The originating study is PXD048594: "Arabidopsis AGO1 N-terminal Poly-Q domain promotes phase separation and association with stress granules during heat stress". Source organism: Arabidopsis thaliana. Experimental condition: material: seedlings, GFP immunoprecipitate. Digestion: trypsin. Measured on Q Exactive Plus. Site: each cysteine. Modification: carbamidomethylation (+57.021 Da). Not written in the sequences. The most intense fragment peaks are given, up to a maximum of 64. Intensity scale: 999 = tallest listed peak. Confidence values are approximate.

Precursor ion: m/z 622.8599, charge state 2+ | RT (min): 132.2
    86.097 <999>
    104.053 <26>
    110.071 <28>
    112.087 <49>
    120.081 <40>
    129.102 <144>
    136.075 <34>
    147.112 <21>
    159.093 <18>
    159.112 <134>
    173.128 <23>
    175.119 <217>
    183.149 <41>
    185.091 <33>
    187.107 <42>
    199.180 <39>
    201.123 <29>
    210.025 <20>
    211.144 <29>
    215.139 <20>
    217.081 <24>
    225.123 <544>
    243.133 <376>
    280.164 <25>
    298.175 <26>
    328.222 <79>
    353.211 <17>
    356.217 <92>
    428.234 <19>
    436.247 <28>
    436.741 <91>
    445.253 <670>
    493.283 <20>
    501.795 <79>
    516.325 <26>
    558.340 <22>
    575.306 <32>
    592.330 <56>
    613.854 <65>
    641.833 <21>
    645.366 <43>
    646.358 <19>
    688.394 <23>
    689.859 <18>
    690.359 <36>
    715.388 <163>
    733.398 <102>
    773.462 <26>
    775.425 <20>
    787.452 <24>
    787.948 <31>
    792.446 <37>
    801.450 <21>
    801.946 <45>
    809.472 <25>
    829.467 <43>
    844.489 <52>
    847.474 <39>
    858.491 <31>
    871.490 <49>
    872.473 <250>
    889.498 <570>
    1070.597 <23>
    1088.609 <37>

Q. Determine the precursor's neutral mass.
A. First m/z − 1.00728, then × 2: 1243.705 Da.

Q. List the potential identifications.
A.
  (+42.01)-SLIPSIFGGRR - 0.99

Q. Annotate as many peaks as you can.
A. 175.12 (y1); 592.33 (y5); 353.21 (y6++); 792.45 (y7); 889.50 (y8); 445.25 (y8++); 501.80 (y9++); 558.34 (y10++); 243.13 (b2); 356.22 (b3); 1070.60 (b10); 428.23 (y4-NH3); 575.31 (y5-NH3); 688.39 (y6-NH3); 775.43 (y7-NH3); 871.49 (y8-H2O); 872.47 (y8-NH3); 436.25 (y8-H2O++); 436.74 (y8-NH3++); 493.28 (y9-NH3++); 225.12 (b2-H2O); 215.14 (a2); 328.22 (a3); 613.85 (p-H2O++); 173.13 (internal-SI-CO); 183.15 (internal-IP-CO); 185.09 (internal-PS); 201.12 (internal-SI); 211.14 (internal-IP); 280.16 (internal-IPS-H2O); 298.18 (internal-IPS); 86.10 (L/I immonium); 112.09 (R-NH3 immonium); 120.08 (F immonium)